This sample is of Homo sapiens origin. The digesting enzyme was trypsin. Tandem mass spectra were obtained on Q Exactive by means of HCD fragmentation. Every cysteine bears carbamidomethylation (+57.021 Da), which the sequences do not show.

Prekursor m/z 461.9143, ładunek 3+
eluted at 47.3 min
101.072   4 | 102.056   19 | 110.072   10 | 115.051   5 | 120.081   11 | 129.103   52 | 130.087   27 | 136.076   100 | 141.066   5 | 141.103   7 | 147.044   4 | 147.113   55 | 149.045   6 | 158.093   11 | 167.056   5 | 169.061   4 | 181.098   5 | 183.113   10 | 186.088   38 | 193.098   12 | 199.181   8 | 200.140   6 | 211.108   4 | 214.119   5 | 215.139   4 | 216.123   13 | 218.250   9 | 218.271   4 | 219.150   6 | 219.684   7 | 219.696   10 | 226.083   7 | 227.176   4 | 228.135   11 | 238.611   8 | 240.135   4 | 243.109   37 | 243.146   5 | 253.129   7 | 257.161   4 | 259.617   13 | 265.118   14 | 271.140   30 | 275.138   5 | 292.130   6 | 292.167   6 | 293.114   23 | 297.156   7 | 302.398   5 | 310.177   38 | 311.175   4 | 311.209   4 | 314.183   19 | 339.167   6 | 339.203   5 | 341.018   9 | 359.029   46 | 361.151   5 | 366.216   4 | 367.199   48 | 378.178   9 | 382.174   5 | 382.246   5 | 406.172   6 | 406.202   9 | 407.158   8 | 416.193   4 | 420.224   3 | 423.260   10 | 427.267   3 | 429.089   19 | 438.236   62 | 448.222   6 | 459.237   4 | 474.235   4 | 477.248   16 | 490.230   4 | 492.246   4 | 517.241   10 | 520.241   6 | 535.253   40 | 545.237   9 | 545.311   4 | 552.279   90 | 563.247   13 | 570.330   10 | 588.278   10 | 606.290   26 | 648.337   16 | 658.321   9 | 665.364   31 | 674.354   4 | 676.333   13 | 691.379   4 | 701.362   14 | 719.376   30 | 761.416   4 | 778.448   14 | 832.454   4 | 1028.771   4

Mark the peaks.
136.076: imm. Y; 552.279: y5; 438.236: y4; 147.113: y1; 129.103: y1-H2O; 367.199: y3; 535.253: y5-NH3; 310.177: y2; 186.088: int. NA; 243.109: int. NAG; 665.364: y6; 719.376: b5; 130.087: y1-NH3; 606.290: b4; 293.114: int. YE; 314.183: b2; 102.056: imm. E; 648.337: y6-NH3; 477.248: b3; 265.118: int. YE-CO; 778.448: y7; 701.362: b5-H2O; 228.135: int. LN; 158.093: int. NA-CO; 588.278: b4-H2O; 199.181: int. LL-CO; 297.156: b2-NH3; 292.167: y2-H2O; 406.172: int. NAGY; 292.130: int. AGY; 200.140: int. LN-CO; 691.379: a5; 832.454: b6; 227.176: int. LL; 761.416: y7-NH3; 459.237: b3-H2O; 211.108: y4-NH3++; 420.224: y4-H2O

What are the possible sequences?
AK[GG]YELLNAGYK, very high, 99%

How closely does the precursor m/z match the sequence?
Against the calculated m/z of 461.9137, the error is +1.2 ppm.

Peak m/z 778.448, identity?
m/z 778.448 = y7; the last 7 residues (LLNAGYK), charge 1+.

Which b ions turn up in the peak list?
b2, b3, b4, b5 and b6.

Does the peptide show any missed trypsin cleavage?
No missed cleavages.